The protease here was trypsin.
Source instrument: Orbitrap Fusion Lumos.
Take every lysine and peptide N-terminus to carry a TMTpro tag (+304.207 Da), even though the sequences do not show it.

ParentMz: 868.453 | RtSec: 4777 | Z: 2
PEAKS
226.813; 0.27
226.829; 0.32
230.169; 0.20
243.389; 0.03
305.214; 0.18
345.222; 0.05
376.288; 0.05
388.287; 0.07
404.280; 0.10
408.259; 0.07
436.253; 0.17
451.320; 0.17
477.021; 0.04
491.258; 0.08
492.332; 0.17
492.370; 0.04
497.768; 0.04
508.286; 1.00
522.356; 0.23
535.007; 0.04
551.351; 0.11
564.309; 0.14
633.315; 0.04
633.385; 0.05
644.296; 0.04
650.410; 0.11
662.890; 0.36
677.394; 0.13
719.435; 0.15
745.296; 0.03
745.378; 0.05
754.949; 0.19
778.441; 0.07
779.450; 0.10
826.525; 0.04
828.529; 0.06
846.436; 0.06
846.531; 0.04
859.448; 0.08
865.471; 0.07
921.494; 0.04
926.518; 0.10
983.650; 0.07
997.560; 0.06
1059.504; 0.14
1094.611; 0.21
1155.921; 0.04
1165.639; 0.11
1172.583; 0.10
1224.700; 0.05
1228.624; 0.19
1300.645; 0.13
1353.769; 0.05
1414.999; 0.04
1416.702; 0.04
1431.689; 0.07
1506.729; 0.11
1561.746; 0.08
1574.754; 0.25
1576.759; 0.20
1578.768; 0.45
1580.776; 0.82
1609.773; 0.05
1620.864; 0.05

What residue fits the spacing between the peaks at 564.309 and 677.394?
The distance between the peaks is 113.085, which fits the residue mass of leucine or isoleucine (L/I), 113.084.

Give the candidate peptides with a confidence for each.
1. MQLTSFTDYGLR (0.99)

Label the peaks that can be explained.
508.29 [y4], 1228.62 [b8], 305.21 [whole tag], 436.25 [b1], 1059.50 [y9], 564.31 [b2], 1300.65 [y11], 677.39 [b3], 1172.58 [y10], 859.45 [precursor-H2O^2], 491.26 [y4-NH3], 408.26 [a1], 865.47 [b5], 778.44 [b4], 345.22 [y3]
Apparently also in the isolation window: VFKPEDIAPAFEQAK (3+, m/z 868.17): 451.32 [y1], 522.36 [y2], 551.35 [b2], 650.41 [y3], 779.45 [y4], 926.52 [y5], 983.65 [b3], 997.56 [y6], 1094.61 [y7], 1165.64 [y8]